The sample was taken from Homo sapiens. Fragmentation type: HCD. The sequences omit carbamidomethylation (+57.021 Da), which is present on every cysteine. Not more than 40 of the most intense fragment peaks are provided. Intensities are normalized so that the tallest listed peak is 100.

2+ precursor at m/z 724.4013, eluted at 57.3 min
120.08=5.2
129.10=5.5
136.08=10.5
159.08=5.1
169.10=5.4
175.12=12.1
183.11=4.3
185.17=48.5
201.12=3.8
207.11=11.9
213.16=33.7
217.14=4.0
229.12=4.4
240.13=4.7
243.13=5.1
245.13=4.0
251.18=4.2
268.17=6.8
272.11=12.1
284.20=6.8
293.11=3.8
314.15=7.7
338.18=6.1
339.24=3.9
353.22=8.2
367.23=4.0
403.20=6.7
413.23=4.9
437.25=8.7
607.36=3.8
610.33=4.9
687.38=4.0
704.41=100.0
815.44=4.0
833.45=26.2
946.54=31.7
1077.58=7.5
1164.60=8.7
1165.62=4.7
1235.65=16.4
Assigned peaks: {"y1": 175.12, "y2": 338.18, "y3": 437.25, "y5": 607.36, "y6": 704.41, "y7": 833.45, "y8": 946.54, "y9": 1077.58, "y10": 1164.60, "y11": 1235.65, "b2": 213.16, "b3": 284.20, "y6-NH3": 687.38, "y7-H2O": 815.44, "b4-H2O": 353.22, "a2": 185.17, "internal-AS": 159.08, "internal-PA": 169.10, "internal-ML-CO": 217.14, "internal-LE": 243.13, "internal-ML": 245.13, "internal-PAV": 268.17, "internal-PAVV": 367.23, "internal-ASML": 403.20, "immonium Y": 136.08}
Rank 1: LVASMLEPAVVYR
Confidence: 0.99
Elemental formula: C66H110N16O18S | Monoisotopic mass: 1446.7905 Da | Error: -1.7 ppm | Protein match: KICSTOR complex protein kaptin (KPTN, Q9Y664) | Species: Homo sapiens